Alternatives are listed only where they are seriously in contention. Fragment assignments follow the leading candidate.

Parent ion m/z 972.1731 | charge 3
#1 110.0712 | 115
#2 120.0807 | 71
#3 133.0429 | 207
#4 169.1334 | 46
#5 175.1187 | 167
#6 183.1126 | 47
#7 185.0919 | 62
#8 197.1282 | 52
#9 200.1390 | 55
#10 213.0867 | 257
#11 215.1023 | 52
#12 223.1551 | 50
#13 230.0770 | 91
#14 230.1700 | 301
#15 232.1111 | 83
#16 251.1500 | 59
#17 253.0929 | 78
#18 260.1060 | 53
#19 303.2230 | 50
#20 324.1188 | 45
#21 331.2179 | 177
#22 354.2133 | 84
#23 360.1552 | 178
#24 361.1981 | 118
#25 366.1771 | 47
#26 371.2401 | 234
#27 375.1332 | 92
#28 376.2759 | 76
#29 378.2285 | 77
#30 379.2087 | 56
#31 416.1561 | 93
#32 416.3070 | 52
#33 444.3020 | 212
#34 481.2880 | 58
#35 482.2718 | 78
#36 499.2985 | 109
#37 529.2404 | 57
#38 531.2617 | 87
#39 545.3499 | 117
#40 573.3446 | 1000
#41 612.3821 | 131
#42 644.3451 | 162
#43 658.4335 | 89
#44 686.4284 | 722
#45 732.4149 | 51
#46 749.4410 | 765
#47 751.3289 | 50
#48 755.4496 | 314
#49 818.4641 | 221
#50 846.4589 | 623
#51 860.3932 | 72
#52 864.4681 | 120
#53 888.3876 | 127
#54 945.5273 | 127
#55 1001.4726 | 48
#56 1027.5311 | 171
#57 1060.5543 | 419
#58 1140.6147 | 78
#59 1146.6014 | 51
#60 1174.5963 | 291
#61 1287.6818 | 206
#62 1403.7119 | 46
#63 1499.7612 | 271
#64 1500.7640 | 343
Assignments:
Imm-H 110.0712
Imm-F 120.0807
Imm-C(cam) 133.0429
internal-PV-CO 169.1334
y1 175.1187
internal-PD-CO 185.0919
internal-PV 197.1282
internal-PD 213.0867
internal-VD 215.1023
internal-HI-CO 223.1551
internal-DN 230.0770
cleaved tag 230.1700
internal-C[Carbamidomethyl]V-CO 232.1111
internal-HI 251.1500
internal-DH 253.0929
internal-C[Carbamidomethyl]V 260.1060
a1 303.2230
b1 331.2179
y3-NH3 354.2133
internal-PDF 360.1552
internal-DHI 366.1771
y3 371.2401
internal-C[Carbamidomethyl]VD 375.1332
internal-HIQ 379.2087
internal-YDH 416.1561
a2 416.3070
b2 444.3020
y4-H2O 481.2880
y4-NH3 482.2718
y4 499.2985
internal-LYDH 529.2404
a3 545.3499
b3 573.3446
y5 612.3821
y10 2+ 644.3451
a4 658.4335
b4 686.4284
y6-NH3 732.4149
y6 749.4410
internal-PDFLYD 751.3289
a5 818.4641
b5 846.4589
y7 864.4681
b6 945.5273
y8 1027.5311
b7 1060.5543
y9 1140.6147
a8 1146.6014
b8 1174.5963
b9 1287.6818
y12 1499.7612
y12 13C 1500.7640
Top candidate: [TMT6plex]-TLELC[Carbamidomethyl]VDNLQPDFLYDHIQPVR, 99%
Measured neutral mass: 2913.497 Da; Residues whose order the peaks leave open: P11-D12, P20-V21

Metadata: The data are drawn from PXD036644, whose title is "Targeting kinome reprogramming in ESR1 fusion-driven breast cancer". Species listed for the study: Homo sapiens and Mus musculus. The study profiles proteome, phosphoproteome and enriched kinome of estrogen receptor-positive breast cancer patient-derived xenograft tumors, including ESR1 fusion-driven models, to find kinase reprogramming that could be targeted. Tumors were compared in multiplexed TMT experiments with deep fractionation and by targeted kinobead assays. Sample conditions: material: patient-derived xenograft tumor; clinical group: ER-positive breast cancer; fraction: 04. The digest was prepared with trypsin. Instrument: LTQ Orbitrap, HCD.